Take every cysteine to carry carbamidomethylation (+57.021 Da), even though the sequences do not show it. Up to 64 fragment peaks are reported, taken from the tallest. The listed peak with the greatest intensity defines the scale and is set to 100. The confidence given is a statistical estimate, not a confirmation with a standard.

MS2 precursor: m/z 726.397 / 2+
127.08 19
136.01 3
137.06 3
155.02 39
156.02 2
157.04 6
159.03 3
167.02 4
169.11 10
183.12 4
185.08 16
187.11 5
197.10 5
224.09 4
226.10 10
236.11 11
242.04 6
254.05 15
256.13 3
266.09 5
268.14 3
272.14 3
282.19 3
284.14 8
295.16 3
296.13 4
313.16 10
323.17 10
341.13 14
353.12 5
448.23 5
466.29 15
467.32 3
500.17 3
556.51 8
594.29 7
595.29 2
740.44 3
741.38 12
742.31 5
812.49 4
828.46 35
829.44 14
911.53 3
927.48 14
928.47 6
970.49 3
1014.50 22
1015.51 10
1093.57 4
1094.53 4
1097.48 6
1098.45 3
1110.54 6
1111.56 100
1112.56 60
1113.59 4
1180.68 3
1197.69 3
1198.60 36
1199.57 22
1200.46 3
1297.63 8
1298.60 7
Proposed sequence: GPVSPSVSFQPLAR(+10.01) (confident)
Theoretical neutral mass: 1450.7808 Da; Intensity explained: 81%; From protein: Mitochondrial antiviral-signaling protein (MAVS, Q7Z434); Position in protein: 219-232; Taxon: Homo sapiens; Precursor neutral mass: 1450.779 Da; Order not shown by the fragments: G1-P2, P11-L12
What each peak is: 185.08 (y1); 256.13 (y2); 466.29 (y4); 594.29 (y5); 741.38 (y6); 828.46 (y7); 927.48 (y8); 1014.50 (y9); 1111.56 (y10); 1198.60 (y11); 1297.63 (y12); 155.02 (b2); 254.05 (b3); 341.13 (b4); 167.02 (y1-18); 448.23 (y4-18); 1093.57 (y10-18); 1180.68 (y11-18); 137.06 (b2-18); 236.11 (b3-18); 323.17 (b4-18); 127.08 (a2); 226.10 (a3); 313.16 (a4); 467.32 (y4 iso1); 595.29 (y5 iso1); 742.31 (y6 iso1); 829.44 (y7 iso1); 928.47 (y8 iso1); 1015.51 (y9 iso1); 1112.56 (y10 iso1); 1199.57 (y11 iso1); 1298.60 (y12 iso1)

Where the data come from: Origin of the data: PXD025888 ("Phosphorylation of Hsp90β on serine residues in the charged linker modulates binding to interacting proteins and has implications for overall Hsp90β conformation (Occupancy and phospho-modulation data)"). Taxon: Homo sapiens. For these measurements the instrument was Orbitrap Fusion. The fragment scans are low resolution (about ±0.5 m/z).